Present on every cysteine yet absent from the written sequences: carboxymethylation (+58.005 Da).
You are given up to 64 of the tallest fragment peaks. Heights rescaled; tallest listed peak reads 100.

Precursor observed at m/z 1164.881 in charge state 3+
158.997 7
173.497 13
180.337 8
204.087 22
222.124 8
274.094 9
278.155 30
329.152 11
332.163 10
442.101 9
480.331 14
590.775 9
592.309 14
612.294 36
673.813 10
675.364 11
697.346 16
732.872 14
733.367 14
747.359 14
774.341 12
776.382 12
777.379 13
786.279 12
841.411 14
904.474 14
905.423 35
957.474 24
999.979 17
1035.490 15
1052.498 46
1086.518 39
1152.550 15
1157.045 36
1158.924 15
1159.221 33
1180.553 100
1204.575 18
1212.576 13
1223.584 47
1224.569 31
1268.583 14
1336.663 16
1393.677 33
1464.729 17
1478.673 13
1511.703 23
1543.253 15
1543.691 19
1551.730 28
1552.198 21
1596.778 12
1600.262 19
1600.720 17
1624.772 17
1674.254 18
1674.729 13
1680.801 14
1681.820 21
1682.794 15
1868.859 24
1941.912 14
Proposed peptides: {"FRCPETLFQPSFIGMESAGIHETTYNSIMK": "99%"}
PTMs: only the fixed ones
Elemental formula: C155H234N38O48S3
Theoretical neutral mass: 3491.6200 Da
Backbone bonds with an ion: 16 of 29
Measured neutral mass: 3491.621 Da
Residues the ladder does not order: F1-L7, P10-F12, T23-Y25, N26-I28, M29-K30
Ion assignments: {"y2": 278.155, "internal PSF": 332.163, "b9^2": 590.775, "y5": 592.309, "y10^2": 612.294, "b11-18^2": 673.813, "y12^2": 697.346, "y13^2": 732.872, "y13^2 isotope": 733.367, "b12-18^2": 747.359, "b6-18": 774.341, "y14^2": 776.382, "b14^2": 841.411, "b7": 905.423, "y8": 957.474, "b8": 1052.498, "y9": 1086.518, "a9": 1152.550, "y21^2": 1157.045, "precursor-17^3": 1159.221, "b9": 1180.553, "y22-17^2": 1212.576, "y10": 1223.584, "b22^2": 1268.583, "y11": 1336.663, "y12": 1393.677, "y13": 1464.729, "b12": 1511.703, "y14": 1551.730, "b13": 1624.772, "y15": 1680.801, "b14": 1681.820, "y17": 1868.859, "b16": 1941.912}

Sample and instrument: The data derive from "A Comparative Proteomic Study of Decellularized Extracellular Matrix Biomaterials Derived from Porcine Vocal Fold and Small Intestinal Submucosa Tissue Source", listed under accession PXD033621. Material from Sus scrofa was analysed. Recorded for this sample: material: vocal fold; treatment: decellularized. Cleaved with trypsin. Instrument | Orbitrap Fusion.